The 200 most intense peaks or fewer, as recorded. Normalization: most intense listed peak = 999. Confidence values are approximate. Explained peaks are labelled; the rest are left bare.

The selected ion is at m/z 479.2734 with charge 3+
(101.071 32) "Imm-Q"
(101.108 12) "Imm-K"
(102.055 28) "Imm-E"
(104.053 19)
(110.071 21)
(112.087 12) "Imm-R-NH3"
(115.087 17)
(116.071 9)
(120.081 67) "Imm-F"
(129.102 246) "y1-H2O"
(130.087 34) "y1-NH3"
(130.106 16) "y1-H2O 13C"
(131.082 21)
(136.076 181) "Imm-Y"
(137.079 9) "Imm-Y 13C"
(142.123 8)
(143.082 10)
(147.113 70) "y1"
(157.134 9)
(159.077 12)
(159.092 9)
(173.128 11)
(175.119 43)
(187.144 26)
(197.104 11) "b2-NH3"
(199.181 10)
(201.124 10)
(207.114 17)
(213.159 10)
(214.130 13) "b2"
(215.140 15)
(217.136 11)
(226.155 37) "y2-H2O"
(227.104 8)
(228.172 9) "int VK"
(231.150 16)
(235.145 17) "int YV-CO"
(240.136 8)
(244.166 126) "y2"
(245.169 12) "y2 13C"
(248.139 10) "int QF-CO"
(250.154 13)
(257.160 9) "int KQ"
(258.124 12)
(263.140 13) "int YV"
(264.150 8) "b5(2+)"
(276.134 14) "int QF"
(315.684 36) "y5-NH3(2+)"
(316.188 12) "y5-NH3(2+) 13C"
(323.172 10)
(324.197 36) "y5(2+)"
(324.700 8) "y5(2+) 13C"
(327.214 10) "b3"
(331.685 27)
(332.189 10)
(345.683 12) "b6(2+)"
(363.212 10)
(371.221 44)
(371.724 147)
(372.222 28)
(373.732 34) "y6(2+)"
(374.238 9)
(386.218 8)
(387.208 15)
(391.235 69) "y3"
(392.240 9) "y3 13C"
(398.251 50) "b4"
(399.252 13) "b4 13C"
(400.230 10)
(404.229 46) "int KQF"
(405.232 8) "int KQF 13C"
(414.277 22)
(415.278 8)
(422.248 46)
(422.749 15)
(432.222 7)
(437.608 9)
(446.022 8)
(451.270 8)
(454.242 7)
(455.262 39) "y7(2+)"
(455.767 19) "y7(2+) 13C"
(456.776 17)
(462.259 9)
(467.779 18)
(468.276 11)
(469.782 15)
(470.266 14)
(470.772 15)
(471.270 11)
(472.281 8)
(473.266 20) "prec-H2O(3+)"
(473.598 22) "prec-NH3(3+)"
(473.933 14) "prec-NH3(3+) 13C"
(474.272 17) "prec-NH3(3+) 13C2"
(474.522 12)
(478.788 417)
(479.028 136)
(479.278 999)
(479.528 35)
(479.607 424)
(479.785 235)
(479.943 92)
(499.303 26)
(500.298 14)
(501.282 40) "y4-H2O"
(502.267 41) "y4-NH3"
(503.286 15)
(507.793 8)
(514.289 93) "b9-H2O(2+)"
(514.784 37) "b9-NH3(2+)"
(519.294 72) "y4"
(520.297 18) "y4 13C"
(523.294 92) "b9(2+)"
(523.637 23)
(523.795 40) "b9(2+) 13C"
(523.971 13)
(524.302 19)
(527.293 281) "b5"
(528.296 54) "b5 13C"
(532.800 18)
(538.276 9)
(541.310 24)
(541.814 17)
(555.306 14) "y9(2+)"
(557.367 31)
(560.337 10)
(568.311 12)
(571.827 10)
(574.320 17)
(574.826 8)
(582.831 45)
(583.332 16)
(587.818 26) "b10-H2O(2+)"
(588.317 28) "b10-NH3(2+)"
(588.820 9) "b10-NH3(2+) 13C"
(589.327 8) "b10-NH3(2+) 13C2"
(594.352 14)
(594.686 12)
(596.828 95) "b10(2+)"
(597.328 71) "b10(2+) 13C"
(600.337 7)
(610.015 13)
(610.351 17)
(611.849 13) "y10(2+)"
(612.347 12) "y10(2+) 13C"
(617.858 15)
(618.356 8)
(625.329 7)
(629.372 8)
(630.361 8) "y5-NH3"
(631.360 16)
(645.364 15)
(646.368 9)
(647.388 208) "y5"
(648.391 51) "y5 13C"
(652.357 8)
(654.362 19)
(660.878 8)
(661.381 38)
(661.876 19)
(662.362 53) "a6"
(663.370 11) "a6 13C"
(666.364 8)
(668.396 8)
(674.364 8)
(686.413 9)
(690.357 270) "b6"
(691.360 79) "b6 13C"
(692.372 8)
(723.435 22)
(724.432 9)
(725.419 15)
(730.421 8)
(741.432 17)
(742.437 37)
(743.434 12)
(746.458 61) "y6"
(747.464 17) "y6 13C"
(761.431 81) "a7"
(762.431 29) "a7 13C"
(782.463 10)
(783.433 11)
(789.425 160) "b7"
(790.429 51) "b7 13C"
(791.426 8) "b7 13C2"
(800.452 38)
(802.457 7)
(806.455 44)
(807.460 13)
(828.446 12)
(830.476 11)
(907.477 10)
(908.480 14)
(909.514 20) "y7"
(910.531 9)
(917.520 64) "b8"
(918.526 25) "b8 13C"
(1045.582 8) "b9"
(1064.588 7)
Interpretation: GRIAEYVKQFPK (prob. 0.99)
Mods: none; Molecular formula: C67H106N18O17; Calculated mass: 1434.7983 Da; Mass error: +0.0 ppm; Bond coverage: 10 of 11; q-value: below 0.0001; Source protein: Glutamate dehydrogenase (Amuc_2051, B2UP90); Position in protein: 290-301; Organism: Akkermansia muciniphila; Order taken from the database: G1-R2

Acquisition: Taxon: Akkermansia muciniphila ATCC BAA-835. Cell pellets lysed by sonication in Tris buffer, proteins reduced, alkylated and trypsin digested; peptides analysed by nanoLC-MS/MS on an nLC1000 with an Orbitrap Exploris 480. Recorded for this sample: strain: MucT (ATCC BAA-835); material: cells; medium: basal medium; treatment: vehicle control; time: 12 h. Proteins were cut into peptides with trypsin. The measurements used Orbitrap Exploris 480 as the mass spectrometer and HCD for fragmentation.